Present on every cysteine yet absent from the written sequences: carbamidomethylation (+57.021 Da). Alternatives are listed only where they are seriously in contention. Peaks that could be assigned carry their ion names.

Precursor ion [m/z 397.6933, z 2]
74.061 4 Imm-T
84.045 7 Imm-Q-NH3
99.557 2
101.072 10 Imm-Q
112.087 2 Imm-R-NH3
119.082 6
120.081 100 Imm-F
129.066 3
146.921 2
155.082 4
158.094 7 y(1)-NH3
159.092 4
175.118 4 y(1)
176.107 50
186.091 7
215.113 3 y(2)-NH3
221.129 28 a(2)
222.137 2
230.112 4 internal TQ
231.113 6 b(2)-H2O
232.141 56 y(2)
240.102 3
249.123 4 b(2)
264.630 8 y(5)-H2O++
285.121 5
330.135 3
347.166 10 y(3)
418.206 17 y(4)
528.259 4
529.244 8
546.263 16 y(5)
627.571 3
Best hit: FTQADGR (confidence 99%)
Error: +0.2 ppm
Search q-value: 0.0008
Protein: Large ribosomal subunit protein bL31B (rpmE2, P66200)
Protein positions: 63-69
Protein's organism: Streptococcus pneumoniae
Order not fixed by the main ion series: F1-T2

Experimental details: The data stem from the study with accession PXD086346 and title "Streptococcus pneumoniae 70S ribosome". The sample originates from Streptococcus pneumoniae TIGR4. Sample conditions: strain: TIGR4; material: purified 70S ribosome; extract: in-gel trypsin digest, three gel slices. The protein sample was treated with trypsin for digestion. Note that the instrument was Q Exactive HF.